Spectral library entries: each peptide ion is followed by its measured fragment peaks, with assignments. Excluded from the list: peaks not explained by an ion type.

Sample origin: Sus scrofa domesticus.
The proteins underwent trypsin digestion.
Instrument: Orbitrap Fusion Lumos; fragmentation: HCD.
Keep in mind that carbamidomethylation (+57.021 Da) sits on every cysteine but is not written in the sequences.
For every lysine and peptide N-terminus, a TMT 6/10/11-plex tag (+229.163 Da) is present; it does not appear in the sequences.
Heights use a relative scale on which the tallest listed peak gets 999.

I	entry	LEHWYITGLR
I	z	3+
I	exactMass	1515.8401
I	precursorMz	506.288
908.497/75 y7
722.419/319 y6
609.356/521 b3
581.361/290 a3
559.356/252 y5
541.346/23 y5-H2O
472.297/882 b2
446.272/196 y4
444.302/193 a2
435.224/19 int YITG
429.246/108 y4-NH3
398.221/65 b4++
350.150/28 int WY
345.224/57 y3
343.254/342 b1
328.198/75 y3-NH3
322.155/65 int WY-CO
315.259/175 a1
305.182/84 b3++
277.155/32 int YI
272.160/42 int ITG
271.176/62 y2-NH3
254.150/51 int ITG-H2O
249.160/80 int YI-CO
230.170/482 whole tag
175.119/200 y1
159.092/999 imm. W
158.092/95 y1-NH3
136.076/108 imm. Y
110.071/232 imm. H
$$$$
Certainty: 99%